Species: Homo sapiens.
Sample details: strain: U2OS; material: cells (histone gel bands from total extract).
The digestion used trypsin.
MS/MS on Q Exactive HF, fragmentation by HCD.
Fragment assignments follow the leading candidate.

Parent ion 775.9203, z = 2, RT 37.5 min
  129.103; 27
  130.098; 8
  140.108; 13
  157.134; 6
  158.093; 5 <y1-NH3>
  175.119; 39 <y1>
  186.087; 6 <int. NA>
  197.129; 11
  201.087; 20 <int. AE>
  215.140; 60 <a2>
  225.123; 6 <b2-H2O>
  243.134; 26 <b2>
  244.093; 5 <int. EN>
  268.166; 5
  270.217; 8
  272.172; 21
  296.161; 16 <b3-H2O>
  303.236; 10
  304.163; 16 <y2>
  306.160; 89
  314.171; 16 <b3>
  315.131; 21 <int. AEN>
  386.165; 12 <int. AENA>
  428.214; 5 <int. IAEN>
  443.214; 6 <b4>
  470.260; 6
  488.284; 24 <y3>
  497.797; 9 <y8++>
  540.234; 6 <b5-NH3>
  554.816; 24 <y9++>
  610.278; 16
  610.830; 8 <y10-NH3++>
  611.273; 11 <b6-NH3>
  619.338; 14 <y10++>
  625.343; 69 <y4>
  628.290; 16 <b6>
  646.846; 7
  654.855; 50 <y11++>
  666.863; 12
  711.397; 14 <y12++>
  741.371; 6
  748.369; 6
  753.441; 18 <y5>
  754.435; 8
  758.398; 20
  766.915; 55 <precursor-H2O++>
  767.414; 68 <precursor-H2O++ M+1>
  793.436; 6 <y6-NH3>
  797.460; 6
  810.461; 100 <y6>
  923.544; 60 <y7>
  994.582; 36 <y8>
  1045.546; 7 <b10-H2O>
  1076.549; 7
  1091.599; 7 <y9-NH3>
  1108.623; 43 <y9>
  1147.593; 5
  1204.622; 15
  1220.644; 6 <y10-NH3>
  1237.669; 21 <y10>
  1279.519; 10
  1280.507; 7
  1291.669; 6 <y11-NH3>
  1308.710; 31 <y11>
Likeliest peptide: EIAENALGKHK(+56.03)ER (90%)
Modifications: propionylation on K11; Precursor error: +3.1 ppm; Share of listed intensity explained: 75%; Bond coverage: 12 of 12; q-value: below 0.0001; Protein: Heterogeneous nuclear ribonucleoprotein H3 (HNRNPH3, P31942); Residues: 68-80; Organism: Homo sapiens; Neutral mass: 1549.826 Da; Residues whose order the peaks leave open: none